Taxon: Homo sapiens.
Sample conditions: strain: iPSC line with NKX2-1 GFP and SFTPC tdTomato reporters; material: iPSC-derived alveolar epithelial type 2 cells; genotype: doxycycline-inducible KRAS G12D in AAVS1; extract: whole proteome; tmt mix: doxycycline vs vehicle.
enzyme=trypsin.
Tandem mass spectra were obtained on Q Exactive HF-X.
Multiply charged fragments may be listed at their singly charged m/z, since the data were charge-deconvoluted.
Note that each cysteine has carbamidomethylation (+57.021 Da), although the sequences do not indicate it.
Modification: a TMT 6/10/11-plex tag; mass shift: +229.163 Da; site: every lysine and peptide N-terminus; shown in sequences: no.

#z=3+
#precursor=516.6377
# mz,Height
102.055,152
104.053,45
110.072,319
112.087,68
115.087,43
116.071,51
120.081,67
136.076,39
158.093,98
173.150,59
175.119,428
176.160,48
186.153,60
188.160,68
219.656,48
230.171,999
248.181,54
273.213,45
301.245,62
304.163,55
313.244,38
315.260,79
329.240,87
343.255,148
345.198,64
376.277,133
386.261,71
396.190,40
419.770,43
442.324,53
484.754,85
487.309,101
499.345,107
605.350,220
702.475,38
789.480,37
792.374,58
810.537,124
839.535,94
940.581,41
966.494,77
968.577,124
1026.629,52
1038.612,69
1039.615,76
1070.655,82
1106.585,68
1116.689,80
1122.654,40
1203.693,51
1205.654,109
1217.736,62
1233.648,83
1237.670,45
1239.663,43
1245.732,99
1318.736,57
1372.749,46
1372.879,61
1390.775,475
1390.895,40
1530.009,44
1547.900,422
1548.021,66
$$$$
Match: LVGMEKEQR (prob. 99%)
Mods: only the fixed ones
Calculated monoisotopic mass: 1546.8907 Da
Mass error: +0.4 ppm
Bonds covered: 7 of 8
Protein: Liprin-beta-2 (PPFIBP2, Q8ND30)
Taxon: Homo sapiens
Observed mass: 1546.891 Da
Stretches of unproven order: M4-E5
Identified fragments:
230.171 tag ion
175.119 y1
1547.900 p
102.055 imm. E
343.255 b1
1205.654 y8
499.345 b3
1245.732 b7
158.093 y1-17
1116.689 b6
315.260 a1
1106.585 y7
112.087 imm. R-17
1217.736 a7
442.324 b2
104.053 imm. M
789.480 y4